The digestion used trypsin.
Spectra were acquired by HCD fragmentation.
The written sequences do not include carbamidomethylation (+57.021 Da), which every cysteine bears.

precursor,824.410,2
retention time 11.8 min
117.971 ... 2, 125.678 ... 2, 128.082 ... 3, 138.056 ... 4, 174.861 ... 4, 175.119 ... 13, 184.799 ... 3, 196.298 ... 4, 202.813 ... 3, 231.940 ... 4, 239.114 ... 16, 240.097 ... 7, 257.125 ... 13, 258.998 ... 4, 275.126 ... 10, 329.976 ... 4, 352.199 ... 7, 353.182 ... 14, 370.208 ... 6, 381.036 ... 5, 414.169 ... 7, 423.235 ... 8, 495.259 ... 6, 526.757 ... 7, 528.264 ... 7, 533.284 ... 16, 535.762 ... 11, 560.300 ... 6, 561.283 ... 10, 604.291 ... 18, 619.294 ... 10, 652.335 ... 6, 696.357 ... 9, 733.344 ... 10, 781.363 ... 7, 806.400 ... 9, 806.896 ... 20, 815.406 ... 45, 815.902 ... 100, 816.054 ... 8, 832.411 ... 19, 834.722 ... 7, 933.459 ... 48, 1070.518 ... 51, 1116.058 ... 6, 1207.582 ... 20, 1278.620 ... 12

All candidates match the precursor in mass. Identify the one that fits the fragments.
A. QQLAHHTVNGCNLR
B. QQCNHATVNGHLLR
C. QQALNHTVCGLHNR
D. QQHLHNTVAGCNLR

A, that is, QQLAHHTVNGCNLR. Matches among the b and y ions: 13 for A, 3 for B, 6 for C and 4 for D.

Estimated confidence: 0.99
Peak labels: 175.119 = y(1) | 619.294 = y(5) | 733.344 = y(6) | 832.411 = y(7) | 933.459 = y(8) | 1070.518 = y(9) | 535.762 = y(9)^2 | 1207.582 = y(10) | 604.291 = y(10)^2 | 1278.620 = y(11) | 696.357 = y(12)^2 | 257.125 = b(2) | 370.208 = b(3) | 526.757 = y(9)-H2O^2 | 239.114 = b(2)-H2O | 240.097 = b(2)-NH3 | 352.199 = b(3)-H2O | 353.182 = b(3)-NH3 | 423.235 = b(4)-H2O | 560.300 = b(5)-H2O | 561.283 = b(5)-NH3 | 815.406 = prec-H2O^2 | 815.902 = prec-NH3^2 | 275.126 = internal HH